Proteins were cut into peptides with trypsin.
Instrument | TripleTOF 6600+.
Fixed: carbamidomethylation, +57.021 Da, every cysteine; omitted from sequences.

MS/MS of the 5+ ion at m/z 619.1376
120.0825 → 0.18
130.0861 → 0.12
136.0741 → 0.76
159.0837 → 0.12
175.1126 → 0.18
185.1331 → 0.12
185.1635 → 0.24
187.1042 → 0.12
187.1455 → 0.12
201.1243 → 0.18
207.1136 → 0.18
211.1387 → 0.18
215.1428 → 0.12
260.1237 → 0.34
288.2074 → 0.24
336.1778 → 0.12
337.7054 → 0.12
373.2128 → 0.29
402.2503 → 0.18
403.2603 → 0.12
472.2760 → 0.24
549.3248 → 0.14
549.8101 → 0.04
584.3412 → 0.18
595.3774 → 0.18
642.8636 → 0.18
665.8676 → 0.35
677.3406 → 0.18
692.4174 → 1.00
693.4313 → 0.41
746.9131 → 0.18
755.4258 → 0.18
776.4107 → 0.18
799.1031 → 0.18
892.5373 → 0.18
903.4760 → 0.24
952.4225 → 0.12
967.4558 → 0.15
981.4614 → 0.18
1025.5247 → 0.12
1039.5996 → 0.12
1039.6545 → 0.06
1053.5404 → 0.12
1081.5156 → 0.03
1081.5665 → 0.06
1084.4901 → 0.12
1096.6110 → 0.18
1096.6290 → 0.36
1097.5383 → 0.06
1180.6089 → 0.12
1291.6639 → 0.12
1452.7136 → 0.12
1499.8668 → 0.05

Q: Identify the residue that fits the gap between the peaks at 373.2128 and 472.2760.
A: Subtraction gives 99.0632, which matches the residue mass of valine (V) (99.0684).

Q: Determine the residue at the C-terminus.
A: Arginine, symbol R.

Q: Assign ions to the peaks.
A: y2 at 288.2074 | y5 at 595.3774 | y6 at 692.4174 | y7 2+ at 403.2603 | y8 at 892.5373 | y9 at 1039.5996 | y10 at 1096.6290 | y11 2+ at 584.3412 | y12 2+ at 665.8676 | b3 at 260.1237 | b4 at 373.2128 | b5 at 472.2760 | b14 2+ at 677.3406 | b15 at 1452.7136 | b16 2+ at 776.4107 | b12-H2O at 1097.5383 | internal VT at 201.1243 | imm. F at 120.0825 | imm. Y at 136.0741

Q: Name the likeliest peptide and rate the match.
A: TTGIVLDSGDGVTHVVPIYAGFSLPHGILR
Estimated confidence: very high

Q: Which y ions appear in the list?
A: y2, y5, y6, y7, y8, y9, y10, y11 and y12.